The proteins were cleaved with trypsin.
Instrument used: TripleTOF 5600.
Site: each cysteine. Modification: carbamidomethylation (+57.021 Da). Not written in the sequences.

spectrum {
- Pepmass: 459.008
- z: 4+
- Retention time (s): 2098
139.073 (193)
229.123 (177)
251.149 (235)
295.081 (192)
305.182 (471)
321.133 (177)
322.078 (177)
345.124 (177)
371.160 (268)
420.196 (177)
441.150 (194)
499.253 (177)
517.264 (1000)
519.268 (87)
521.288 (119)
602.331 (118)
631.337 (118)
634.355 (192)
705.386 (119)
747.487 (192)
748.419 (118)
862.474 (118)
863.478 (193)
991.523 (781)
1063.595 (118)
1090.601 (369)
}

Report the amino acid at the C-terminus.
Lysine, written K.

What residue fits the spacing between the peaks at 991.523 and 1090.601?
The gap amounts to 99.078; the matching residue is valine (V) at residue mass 99.068.

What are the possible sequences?
NGVIHLIDEVLIPDSAK [0.99]

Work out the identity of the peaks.
m/z 251.149: internal IH
m/z 305.182: y3
m/z 499.253: y5-H2O
m/z 517.264: y5
m/z 521.288: b5
m/z 602.331: b11 2+
m/z 634.355: b6
m/z 862.474: b8
m/z 991.523: b9
m/z 1090.601: b10